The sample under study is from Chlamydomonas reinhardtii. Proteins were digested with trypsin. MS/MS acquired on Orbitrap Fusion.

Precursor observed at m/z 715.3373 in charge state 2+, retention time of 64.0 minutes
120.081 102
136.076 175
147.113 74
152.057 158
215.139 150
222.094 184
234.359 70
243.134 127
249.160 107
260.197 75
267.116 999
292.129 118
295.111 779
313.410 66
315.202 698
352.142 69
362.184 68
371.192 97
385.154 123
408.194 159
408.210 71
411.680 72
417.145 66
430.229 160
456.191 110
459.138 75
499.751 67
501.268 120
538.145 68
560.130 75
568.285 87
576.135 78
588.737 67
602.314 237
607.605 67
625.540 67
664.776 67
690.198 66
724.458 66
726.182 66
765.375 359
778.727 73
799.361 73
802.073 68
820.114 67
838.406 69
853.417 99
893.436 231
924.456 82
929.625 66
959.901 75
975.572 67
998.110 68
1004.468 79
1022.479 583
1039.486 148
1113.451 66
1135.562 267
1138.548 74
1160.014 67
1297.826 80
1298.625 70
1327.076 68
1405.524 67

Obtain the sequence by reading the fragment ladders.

Since the precursor at m/z 715.3373 has charge 2+, its neutral mass is 1428.660 Da.

y ions read from the C-terminal end; the starting point is water plus a proton (19.018):
y1 147.113: +128.095 = K
y3 315.202: +168.089 = a gap that could be A + P
y4 430.229: +115.027 = D
y5 501.268: +71.039 = A
y6 602.314: +101.046 = T
y7 765.375: +163.061 = Y
y8 893.436: +128.061 = Q
y9 1022.479: +129.043 = E
y10 1135.562: +113.083 = L/I
y11 1298.625: +163.063 = Y
Subtract the last y ion from the whole peptide (MH+): 131.04 = M

Starting from a proton (1.007), the b series reads from the N-terminus:
b2 295.111: +294.104 = a gap that could be F + M(+15.99), or M + Y
b3 408.194: +113.083 = L/I

Partial sequence: MYLEQYTAD[168.089 Da]K. L = Leu or Ile.

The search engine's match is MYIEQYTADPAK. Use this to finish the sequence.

168.089 Da is PA, whose residues add up to 168.090.
Total: 1428.660 Da calculated, 1428.660 Da from the precursor.

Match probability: 99%
Peak identities: y1 at 147.113 | y3 at 315.202 | y4 at 430.229 | y5 at 501.268 | y6 at 602.314 | y7 at 765.375 | y8 at 893.436 | y9 at 1022.479 | y10 at 1135.562 | y10(2+) at 568.285 | y11 at 1298.625 | b2 at 295.111 | b3 at 408.194 | y9-18 at 1004.468 | a2 at 267.116 | internal-IE-28 at 215.139 | internal-IE at 243.134 | internal-QY at 292.129 | internal-IEQ at 371.192 | imm Y at 136.076